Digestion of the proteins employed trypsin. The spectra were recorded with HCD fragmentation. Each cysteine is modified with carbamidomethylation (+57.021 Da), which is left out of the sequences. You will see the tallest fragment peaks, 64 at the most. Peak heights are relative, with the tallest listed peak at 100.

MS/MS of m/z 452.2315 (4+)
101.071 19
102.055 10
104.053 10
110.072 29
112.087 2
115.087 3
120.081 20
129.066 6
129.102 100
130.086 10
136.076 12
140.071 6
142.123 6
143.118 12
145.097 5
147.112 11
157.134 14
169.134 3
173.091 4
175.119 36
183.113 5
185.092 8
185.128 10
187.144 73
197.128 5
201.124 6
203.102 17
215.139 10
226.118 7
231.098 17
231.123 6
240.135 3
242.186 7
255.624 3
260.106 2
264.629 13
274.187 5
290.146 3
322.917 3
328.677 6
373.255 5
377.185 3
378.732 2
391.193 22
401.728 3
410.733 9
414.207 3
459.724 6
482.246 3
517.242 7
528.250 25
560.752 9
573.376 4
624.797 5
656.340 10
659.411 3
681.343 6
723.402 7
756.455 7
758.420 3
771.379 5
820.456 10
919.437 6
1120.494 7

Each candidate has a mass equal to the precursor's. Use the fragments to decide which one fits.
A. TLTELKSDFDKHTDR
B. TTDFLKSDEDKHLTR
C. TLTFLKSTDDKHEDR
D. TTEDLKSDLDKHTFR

A fits best. Matching b and y ions: 15 for A, 2 for B, 3 for C and 2 for D.

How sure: 0.99
Peak identities: imm E 102.055 | imm H 110.072 | imm R-NH3 112.087 | imm F 120.081 | y1 175.119 | a2 187.144 | b2-H2O 197.128 | TE-CO internal 203.102 | b2 215.139 | TE internal 231.098 | LK internal 242.186 | y4-H2O^2+ 255.624 | y4^2+ 264.629 | y2 290.146 | y5^2+ 328.677 | y6-H2O^2+ 377.185 | y3 391.193 | y7^2+ 459.724 | y8^2+ 517.242 | y4 528.250 | y9^2+ 560.752 | y10^2+ 624.797 | y5 656.340 | y11^2+ 681.343 | y6 771.379 | y9 1120.494